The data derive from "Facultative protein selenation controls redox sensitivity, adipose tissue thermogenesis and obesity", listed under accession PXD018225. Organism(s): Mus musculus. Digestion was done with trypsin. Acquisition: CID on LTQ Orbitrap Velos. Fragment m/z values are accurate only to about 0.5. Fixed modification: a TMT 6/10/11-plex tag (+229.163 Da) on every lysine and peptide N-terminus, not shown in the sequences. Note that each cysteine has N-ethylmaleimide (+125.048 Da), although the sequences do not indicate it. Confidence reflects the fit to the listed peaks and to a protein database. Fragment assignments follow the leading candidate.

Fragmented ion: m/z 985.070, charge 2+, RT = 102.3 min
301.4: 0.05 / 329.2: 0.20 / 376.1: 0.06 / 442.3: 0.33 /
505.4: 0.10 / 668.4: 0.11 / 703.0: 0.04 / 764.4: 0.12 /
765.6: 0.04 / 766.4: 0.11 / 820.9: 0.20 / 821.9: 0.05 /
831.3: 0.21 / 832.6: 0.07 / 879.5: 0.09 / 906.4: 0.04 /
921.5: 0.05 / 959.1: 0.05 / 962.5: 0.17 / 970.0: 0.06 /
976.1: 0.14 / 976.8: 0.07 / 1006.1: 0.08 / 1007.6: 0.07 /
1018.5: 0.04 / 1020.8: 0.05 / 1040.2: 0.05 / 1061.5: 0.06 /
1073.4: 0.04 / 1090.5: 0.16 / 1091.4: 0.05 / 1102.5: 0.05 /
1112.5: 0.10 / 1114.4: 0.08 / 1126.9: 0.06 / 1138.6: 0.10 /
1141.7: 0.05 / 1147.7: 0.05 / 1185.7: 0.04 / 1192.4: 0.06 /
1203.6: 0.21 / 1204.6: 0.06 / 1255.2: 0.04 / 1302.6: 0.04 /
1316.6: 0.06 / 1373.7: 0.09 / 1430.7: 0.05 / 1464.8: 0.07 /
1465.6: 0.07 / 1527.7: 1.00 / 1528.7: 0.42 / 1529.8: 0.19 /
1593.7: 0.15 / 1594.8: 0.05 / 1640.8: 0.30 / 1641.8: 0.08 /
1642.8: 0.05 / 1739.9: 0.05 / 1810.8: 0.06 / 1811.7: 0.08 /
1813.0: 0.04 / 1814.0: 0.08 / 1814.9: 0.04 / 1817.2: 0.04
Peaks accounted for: a1 (301.4), b1 (329.2), y1 (376.1), b2 (442.3), y2 (505.4), y3 (668.4), y11 2+ (764.4), b6 (766.4), y12 2+ (820.9), y4 (831.3), b7 (879.5), y5 (962.5), p-H2O 2+ (976.1), b8 (1007.6), y6-NH3 (1073.4), y6 (1090.5), y6 isotope (1091.4), b9 (1138.6), y7-H2O (1185.7), y7 (1203.6), y7 isotope (1204.6), y8 (1316.6), y9 (1373.7), y10 (1430.7), b11 (1464.8), y11 (1527.7), y11 isotope (1528.7), b12 (1593.7), b12 isotope (1594.8), y12 (1640.8), y12 isotope (1641.8)
Putative peptide: VLPGGILQMYYEK
Conf.: 0.99
Theoretical neutral mass: 1968.1160 Da
Intensity explained: 71%
Cleavages seen: 12 of 12
From protein: Stonin-1 (Ston1, Q8CDJ8)
Position in protein: 295-307
Organism: Mus musculus
Neutral mass: 1968.125 Da